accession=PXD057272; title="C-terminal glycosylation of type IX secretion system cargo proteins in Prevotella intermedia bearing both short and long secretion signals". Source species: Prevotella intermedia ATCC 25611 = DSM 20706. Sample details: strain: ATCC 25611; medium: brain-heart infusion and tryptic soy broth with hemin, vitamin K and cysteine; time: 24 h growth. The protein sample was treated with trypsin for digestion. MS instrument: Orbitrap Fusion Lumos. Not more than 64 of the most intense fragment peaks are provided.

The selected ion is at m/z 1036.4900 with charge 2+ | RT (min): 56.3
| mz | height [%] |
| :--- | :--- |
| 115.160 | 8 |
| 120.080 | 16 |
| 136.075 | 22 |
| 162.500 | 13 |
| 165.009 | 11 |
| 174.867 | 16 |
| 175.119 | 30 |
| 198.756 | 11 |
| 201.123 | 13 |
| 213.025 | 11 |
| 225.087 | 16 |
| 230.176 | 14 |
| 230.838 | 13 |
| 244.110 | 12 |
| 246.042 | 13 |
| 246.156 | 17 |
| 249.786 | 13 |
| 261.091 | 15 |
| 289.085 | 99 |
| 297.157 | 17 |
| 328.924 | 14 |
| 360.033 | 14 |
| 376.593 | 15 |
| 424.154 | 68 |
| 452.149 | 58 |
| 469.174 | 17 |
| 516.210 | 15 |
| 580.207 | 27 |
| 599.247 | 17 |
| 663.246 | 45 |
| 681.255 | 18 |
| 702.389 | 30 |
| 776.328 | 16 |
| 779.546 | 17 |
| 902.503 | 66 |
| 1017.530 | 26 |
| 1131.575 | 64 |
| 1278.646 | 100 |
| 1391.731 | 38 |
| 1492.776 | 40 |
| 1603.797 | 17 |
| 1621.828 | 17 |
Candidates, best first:
#1 (+42.01)-MDYQTLFNDSINQTLAR	0.90
Modifications: acetylation on the N-terminus | Chemical formula: C89H138N24O31S | Mass error: -1.3 ppm | Intensity explained: 74% | Backbone bonds with an ion: 11 of 16 | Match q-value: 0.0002 | Observed mass: 2070.965 Da | Residues whose order the peaks leave open: M1-D2, S10-I11, N12-L15
Ions assigned: 120.08: Imm-F, 136.08: Imm-Y, 175.12: y1+, 201.12: internal SI, 246.16: y2+, 261.09: a2+, 289.09: b2+, 424.15: a3+, 452.15: b3+, 580.21: b4+, 663.25: b5-H2O+, 681.26: b5+, 702.39: y6+, 776.33: b6-H2O+, 902.50: y8+, 1017.53: y9+, 1131.58: y10+, 1278.65: y11+, 1391.73: y12+, 1492.78: y13+, 1603.80: y14-NH3+